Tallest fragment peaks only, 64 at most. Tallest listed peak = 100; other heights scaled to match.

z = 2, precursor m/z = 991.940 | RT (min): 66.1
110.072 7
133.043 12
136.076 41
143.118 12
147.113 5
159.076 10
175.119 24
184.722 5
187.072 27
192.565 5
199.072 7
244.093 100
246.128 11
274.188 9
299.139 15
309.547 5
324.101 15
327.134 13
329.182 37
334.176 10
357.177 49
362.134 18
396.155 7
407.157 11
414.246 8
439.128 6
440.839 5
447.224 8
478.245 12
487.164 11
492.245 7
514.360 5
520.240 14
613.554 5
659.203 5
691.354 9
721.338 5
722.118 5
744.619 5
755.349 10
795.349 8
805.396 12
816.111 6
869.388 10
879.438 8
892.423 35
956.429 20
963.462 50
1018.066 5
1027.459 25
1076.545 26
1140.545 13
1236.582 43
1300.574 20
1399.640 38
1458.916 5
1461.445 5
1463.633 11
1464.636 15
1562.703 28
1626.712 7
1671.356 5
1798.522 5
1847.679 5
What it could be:
1. DAGIYYC(+57.02)LASNNYGM(+15.99)VR, very high
Calculated monoisotopic mass: 1981.8662 Da | Intensity explained: 80% | Species: Homo sapiens
Ion assignments: imm. C(cam) = 133.043 | imm. Y = 136.076 | a2 = 159.076 | y1 = 175.119 | b2 = 187.072 | b3 = 244.093 | y2 = 274.188 | int YY-CO = 299.139 | int YC(+57.02) = 324.101 | int YY = 327.134 | a4 = 329.182 | int GIY = 334.176 | b4 = 357.177 | y4-CH4SO = 414.246 | y4 = 478.245 | int YYC(+57.02) = 487.164 | a5 = 492.245 | b5 = 520.240 | y6-CH4SO = 691.354 | y6 = 755.349 | y7-CH4SO = 805.396 | y7 = 869.388 | y8-CH4SO = 892.423 | b8 = 956.429 | y9-CH4SO = 963.462 | b9 = 1027.459 | y10-CH4SO = 1076.545 | y10 = 1140.545 | y11-CH4SO = 1236.582 | y11 = 1300.574 | y12-CH4SO = 1399.640 | y12 = 1463.633 | y12 isotope = 1464.636 | y13-CH4SO = 1562.703 | y13 = 1626.712

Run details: Organism of origin: Homo sapiens. Conditions of this sample: clinical group: histologically normal; time: adult; material: frontal cortex; extract: SDS-PAGE gel protein fractionation; method: gel fractionation, LTQ Orbitrap Elite; fraction: 06. Protein cleavage by trypsin. Fragmentation | HCD.